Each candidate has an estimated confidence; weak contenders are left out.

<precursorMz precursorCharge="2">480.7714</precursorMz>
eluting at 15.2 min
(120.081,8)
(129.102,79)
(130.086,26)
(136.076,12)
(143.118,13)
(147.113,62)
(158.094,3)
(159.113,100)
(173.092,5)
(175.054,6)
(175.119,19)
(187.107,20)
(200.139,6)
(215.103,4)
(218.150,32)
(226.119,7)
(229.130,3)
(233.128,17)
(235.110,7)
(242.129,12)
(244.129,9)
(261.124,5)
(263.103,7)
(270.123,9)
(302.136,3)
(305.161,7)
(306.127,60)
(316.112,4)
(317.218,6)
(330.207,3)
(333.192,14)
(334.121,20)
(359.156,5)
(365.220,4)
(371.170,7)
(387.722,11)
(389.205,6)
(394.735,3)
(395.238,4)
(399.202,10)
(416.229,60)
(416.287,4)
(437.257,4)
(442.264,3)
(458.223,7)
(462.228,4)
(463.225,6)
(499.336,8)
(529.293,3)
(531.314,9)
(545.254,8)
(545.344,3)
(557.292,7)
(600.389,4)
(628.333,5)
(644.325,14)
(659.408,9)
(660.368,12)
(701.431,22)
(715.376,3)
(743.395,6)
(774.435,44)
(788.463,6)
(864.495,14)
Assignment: SVDKDVVAK (confident, 99%)
Modifications: none | Calculated monoisotopic mass: 959.5288 Da | Precursor error: -0.5 ppm | Protein's organism: Fervidobacterium pennivorans | Stretches of unproven order: none
Labelled peaks:
  159.113 a2
  129.102 y1-H2O
  147.113 y1
  774.435 y7
  218.150 y2
  130.086 y1-NH3
  187.107 b2
  644.325 b6
  387.722 y7(2+)
  399.202 b8-NH3(2+)
  659.408 y6
  531.314 y5
  244.129 int DK
  545.254 b5
  458.223 int VDKD
  317.218 y3
  743.395 b7
  200.139 y2-H2O
  359.156 int DKD
  437.257 y8(2+)
  416.287 y4
  215.103 int VD
  302.136 b3
  442.264 int KDVV
  330.207 y6(2+)

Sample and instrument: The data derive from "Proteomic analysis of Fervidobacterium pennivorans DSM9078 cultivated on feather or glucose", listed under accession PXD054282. Sample organism: Fervidobacterium pennivorans DSM 9078. Experimental condition: strain: DSM 9078; genome: CP003260. Proteins were subjected to digestion with trypsin. Measurements were performed with Orbitrap Exploris 480 as the instrument.